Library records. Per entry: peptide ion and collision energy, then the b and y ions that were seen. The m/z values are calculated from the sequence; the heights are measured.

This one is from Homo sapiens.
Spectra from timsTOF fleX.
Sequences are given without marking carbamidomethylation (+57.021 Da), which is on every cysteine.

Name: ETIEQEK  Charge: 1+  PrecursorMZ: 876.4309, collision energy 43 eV
344.182 999 b3
404.214 586 y3
473.224 355 b4
533.257 388 y4
601.283 512 b5
646.341 561 y5
730.325 198 b6
747.388 652 y6

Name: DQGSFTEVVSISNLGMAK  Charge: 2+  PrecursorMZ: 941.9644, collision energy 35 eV
519.296 432 y5
720.371 999 y7
833.455 671 y8
864.373 895 b8
920.487 895 y9
1019.555 790 y10
1118.624 179 y11
1639.836 775 y16

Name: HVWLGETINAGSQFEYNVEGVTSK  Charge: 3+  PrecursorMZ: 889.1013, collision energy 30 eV
335.193 466 y3
412.208 685 b7 2+
434.261 303 y4
468.751 309 b8 2+
491.282 539 y5
536.298 477 b4
561.291 359 b10 2+
589.801 174 b11 2+
620.325 432 y6
636.809 286 y11 2+
697.347 157 b13 2+
700.838 595 y12 2+
744.354 455 y13 2+
770.881 701 b14 2+
772.865 438 y14 2+
808.384 298 y15 2+
823.410 236 b7
833.436 415 y8
835.402 404 b15 2+
865.405 449 y16 2+
936.494 674 b8
973.955 455 b17 2+
996.500 286 y9
1023.489 219 b18 2+
1050.537 314 b9
1088.011 999 b19 2+
1116.521 225 b20 2+
1121.574 230 b10
1125.542 275 y10
1166.056 365 b21 2+
1265.627 118 b12
1272.611 118 y11
1393.686 354 b13

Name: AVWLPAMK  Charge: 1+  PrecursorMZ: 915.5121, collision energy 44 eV
278.153 681 y2
357.192 694 b3
446.243 717 y4
470.276 999 b4
559.327 787 y5
638.366 564 b6
745.407 752 y6